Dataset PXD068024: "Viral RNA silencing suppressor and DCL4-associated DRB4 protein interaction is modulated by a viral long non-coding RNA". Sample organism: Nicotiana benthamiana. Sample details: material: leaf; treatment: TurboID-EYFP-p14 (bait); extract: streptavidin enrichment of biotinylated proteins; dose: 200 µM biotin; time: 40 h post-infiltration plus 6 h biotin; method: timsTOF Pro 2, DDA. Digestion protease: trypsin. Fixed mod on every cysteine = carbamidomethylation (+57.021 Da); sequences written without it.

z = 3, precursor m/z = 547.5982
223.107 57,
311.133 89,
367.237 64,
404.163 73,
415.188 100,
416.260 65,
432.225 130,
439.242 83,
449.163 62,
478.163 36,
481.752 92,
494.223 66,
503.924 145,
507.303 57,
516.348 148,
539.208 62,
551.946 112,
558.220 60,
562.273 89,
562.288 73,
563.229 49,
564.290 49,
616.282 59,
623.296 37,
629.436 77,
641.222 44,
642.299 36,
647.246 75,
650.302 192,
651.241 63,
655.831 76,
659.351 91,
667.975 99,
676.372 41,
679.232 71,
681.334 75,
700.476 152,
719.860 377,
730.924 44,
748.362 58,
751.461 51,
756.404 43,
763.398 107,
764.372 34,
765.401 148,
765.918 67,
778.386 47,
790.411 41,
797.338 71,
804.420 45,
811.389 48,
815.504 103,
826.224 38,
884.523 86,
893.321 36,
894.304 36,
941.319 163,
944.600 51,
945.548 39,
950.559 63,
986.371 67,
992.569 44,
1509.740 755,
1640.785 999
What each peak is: y14+++ at 503.924, y5 at 516.348, y6 at 629.436, b6-H2O at 679.232, y7 at 700.476, y13++ at 719.860, y8 at 815.504, b8 at 941.319, y14 at 1509.740, precursor at 1640.785
Top hit: MAEDSYEDAIAGLKK
Match probability: 90%
Elemental formula: C70H113N17O26S
Monoisotopic mass: 1639.7763 Da
Error: -2.2 ppm
Share of listed intensity explained: 45%
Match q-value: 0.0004
Source protein: Carbonic anhydrase (LOC104249330, A0A1U7YXZ6)